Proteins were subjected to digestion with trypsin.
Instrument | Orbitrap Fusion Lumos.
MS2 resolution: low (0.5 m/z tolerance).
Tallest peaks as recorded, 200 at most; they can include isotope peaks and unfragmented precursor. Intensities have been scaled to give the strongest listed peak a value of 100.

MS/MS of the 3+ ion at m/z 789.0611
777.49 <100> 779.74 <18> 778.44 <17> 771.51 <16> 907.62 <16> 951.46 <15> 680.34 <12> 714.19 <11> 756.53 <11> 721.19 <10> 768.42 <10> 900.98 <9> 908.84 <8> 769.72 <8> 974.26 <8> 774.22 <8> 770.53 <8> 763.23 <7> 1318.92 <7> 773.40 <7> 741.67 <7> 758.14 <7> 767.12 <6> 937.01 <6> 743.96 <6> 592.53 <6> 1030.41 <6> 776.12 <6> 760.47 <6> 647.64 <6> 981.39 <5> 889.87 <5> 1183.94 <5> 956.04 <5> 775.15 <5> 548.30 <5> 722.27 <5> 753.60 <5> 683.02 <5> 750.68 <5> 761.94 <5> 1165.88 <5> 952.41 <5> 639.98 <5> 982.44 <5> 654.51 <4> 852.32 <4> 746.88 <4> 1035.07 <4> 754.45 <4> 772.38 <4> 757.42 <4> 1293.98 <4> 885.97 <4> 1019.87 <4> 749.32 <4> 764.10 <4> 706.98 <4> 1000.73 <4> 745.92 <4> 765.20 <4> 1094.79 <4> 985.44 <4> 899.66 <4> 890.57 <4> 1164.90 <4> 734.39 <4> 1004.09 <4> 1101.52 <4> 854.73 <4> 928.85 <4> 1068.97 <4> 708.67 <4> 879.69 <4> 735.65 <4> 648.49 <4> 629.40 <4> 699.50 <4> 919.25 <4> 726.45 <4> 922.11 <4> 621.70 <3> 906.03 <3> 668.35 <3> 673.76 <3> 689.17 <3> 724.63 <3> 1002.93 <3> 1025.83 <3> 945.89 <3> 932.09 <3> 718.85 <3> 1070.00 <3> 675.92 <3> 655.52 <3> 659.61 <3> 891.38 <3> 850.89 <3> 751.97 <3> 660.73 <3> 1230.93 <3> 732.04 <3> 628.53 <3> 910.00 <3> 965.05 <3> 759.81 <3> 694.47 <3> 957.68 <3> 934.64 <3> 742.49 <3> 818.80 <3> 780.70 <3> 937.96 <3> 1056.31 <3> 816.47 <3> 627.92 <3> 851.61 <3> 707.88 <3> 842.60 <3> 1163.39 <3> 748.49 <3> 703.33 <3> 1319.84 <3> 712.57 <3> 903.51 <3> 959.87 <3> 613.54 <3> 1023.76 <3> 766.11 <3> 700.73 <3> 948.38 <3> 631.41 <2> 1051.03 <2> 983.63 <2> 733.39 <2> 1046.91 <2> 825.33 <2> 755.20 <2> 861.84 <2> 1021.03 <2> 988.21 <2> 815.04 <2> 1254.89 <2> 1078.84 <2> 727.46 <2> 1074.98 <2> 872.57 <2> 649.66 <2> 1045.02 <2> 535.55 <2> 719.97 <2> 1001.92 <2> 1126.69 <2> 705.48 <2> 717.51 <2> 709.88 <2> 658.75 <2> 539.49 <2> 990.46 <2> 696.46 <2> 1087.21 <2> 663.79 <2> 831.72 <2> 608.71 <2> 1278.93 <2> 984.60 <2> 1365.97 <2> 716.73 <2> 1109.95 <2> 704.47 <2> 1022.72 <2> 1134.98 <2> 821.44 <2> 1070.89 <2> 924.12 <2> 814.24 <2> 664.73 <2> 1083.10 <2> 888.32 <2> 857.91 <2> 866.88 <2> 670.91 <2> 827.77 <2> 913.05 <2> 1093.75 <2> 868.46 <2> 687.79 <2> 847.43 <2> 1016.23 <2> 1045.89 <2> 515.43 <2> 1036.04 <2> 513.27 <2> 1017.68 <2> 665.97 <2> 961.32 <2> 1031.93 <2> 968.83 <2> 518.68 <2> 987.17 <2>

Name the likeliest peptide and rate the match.
EPTHTVFLWAGGSQLSDHLNR - very high, 99%

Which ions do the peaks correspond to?
680.34: y18^3, 714.19: y19^3, 721.19: y13^2, 756.53: b14^2, 768.42: y14-H2O^2, 777.49: y14^2, 907.62: b8-H2O, 951.46: y17^2

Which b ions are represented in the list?
b14.

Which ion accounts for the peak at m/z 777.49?
At m/z 777.49: y14^2, corresponding to the last 14 residues (LWAGGSQLSDHLNR), charge 2+.